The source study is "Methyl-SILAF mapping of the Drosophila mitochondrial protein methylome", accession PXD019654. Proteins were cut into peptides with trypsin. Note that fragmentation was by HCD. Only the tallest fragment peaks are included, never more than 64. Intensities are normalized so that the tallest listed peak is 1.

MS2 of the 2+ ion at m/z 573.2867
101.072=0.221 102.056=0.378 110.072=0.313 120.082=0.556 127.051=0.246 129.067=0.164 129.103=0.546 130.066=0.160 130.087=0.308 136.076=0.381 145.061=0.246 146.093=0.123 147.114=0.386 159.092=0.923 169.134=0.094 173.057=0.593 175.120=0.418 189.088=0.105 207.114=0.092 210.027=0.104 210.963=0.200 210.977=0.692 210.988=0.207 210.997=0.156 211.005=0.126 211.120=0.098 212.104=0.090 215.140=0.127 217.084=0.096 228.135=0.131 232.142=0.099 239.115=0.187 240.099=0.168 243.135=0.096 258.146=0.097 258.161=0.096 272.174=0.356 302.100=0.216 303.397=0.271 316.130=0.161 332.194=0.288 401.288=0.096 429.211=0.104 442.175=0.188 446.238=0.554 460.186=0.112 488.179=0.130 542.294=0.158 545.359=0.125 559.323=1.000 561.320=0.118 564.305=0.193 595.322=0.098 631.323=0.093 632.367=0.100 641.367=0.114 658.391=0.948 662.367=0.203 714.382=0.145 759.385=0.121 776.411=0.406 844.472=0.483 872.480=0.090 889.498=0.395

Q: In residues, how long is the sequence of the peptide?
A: 10 residues.

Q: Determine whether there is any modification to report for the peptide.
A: No reportable modification.

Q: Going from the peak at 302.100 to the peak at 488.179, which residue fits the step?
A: Subtraction gives 186.079, which matches the residue mass of tryptophan (W) (186.079).

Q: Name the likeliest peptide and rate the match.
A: GDEWVINGQK
Est. probability: 0.99

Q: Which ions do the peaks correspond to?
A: 101.072 is imm Q; 102.056 is imm E; 129.103 is y1-H2O; 130.087 is y1-NH3; 145.061 is a2; 147.114 is y1; 159.092 is imm W; 173.057 is b2; 228.135 is internal IN; 258.146 is y2-NH3; 302.100 is b3; 316.130 is internal EW; 332.194 is y3; 429.211 is y4-NH3; 446.238 is y4; 460.186 is a4; 488.179 is b4; 542.294 is y5-NH3; 559.323 is y5; 641.367 is y6-NH3; 658.391 is y6; 844.472 is y7

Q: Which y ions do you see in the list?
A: y1, y3, y4, y5, y6 and y7.

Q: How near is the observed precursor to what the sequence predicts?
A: Calculation gives m/z 573.2829, hence an error of +6.6 ppm.